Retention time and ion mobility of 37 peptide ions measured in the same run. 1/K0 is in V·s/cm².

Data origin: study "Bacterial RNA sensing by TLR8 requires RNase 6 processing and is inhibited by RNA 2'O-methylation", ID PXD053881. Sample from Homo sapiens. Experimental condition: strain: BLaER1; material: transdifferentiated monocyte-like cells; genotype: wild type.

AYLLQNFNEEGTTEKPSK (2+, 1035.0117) RT 46.2 min; 1/K0 = 1.173
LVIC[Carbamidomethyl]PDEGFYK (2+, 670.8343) RT 58.9 min; 1/K0 = 0.965
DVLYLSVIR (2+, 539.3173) RT 74.0 min; 1/K0 = 0.862
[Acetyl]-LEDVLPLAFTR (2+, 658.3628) RT 88.1 min; 1/K0 = 0.940
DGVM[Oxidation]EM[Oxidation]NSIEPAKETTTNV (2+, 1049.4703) RT 36.6 min; 1/K0 = 1.163
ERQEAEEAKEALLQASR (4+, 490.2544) RT 36.1 min; 1/K0 = 0.788
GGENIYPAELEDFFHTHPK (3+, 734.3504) RT 75.0 min; 1/K0 = 0.917
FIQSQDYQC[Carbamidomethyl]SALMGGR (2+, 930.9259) RT 51.4 min; 1/K0 = 1.097
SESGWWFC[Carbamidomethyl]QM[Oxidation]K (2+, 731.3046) RT 61.8 min; 1/K0 = 0.957
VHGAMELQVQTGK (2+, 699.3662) RT 21.5 min; 1/K0 = 0.957
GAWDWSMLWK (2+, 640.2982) RT 88.1 min; 1/K0 = 0.924
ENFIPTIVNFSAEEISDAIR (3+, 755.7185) RT 94.2 min; 1/K0 = 0.989
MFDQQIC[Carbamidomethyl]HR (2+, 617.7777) RT 18.7 min; 1/K0 = 0.922
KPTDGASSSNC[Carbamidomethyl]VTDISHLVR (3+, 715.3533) RT 42.1 min; 1/K0 = 0.887
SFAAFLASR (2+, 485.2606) RT 59.3 min; 1/K0 = 0.813
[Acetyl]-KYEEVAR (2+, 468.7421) RT 9.2 min; 1/K0 = 0.840
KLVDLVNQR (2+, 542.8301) RT 26.6 min; 1/K0 = 0.874
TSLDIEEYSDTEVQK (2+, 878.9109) RT 51.2 min; 1/K0 = 1.069
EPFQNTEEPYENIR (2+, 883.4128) RT 47.3 min; 1/K0 = 1.138
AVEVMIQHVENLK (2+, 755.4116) RT 51.6 min; 1/K0 = 1.039
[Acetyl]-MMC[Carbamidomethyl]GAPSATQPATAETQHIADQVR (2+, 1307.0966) RT 65.8 min; 1/K0 = 1.318
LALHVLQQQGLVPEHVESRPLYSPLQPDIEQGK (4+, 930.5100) RT 72.4 min; 1/K0 = 1.042
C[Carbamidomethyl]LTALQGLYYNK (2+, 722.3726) RT 62.5 min; 1/K0 = 0.994
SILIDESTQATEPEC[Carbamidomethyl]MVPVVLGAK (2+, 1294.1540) RT 84.2 min; 1/K0 = 1.325
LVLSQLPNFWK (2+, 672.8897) RT 84.2 min; 1/K0 = 0.969
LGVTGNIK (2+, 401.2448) RT 17.4 min; 1/K0 = 0.728
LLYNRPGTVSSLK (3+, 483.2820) RT 30.3 min; 1/K0 = 0.824
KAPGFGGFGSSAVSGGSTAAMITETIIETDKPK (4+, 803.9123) RT 82.6 min; 1/K0 = 1.021
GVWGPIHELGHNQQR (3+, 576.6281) RT 33.2 min; 1/K0 = 0.856
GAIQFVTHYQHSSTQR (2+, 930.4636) RT 27.1 min; 1/K0 = 1.172
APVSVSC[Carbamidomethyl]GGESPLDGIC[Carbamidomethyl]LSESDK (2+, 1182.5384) RT 68.6 min; 1/K0 = 1.262
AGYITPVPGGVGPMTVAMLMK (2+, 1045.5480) RT 88.2 min; 1/K0 = 1.234
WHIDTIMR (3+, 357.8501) RT 45.9 min; 1/K0 = 0.724
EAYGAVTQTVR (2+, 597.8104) RT 22.5 min; 1/K0 = 0.927
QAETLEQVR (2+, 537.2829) RT 14.9 min; 1/K0 = 0.852
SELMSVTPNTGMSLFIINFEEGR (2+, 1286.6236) RT 91.8 min; 1/K0 = 1.292
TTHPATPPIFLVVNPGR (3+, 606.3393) RT 69.3 min; 1/K0 = 0.862